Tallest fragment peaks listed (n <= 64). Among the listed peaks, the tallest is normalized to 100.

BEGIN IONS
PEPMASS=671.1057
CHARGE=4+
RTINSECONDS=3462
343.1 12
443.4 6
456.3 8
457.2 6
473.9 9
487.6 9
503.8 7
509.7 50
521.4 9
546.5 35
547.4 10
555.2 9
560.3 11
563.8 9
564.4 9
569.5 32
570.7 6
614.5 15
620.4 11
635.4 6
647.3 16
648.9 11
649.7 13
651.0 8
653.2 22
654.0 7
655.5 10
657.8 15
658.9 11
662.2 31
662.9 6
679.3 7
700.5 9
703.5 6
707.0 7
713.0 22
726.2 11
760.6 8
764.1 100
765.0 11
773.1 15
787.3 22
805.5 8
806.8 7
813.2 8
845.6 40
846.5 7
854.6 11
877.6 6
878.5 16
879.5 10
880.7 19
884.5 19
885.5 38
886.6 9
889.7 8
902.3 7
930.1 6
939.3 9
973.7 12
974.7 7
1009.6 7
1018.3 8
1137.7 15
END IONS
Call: VKYLAQGTLYPDVIESVSATGSPSAK (0.90)
Formula: C120H193N29O40; Precursor error: -0.8 ppm; Bond coverage: 8 of 25; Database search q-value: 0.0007; Residues whose order the peaks leave open: V1-Q6, T8-L9, P11-S16, S18-A19, G21-K26
Peak annotations: 546.5 [y6], 547.4 [y6+i], 569.5 [b10(2+)], 647.3 [y7], 700.5 [y8-H2O], 703.5 [b6], 760.6 [b7], 764.1 [y16-H2O(2+)], 805.5 [y9], 845.6 [y17-H2O(2+) or b15(2+)], 854.6 [y17(2+)], 880.7 [b16-H2O(2+)], 889.7 [b16(2+)], 930.1 [b17-H2O(2+)], 939.3 [b17(2+)], 1018.3 [b19(2+)], 1137.7 [b10]

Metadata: The sample: run type: fraction series; organism: Methanosaeta and Candidatus Velamenicoccus archaeovorus (enrichment culture); material: cells; medium: methanogenic medium with limonene as carbon source; extract: 10 000 S pellet (10kS cells); fraction: gel slice 01. Protein cleavage by trypsin. These are CID spectra acquired on LTQ Orbitrap Velos. Fragment m/z values are accurate only to about 0.5.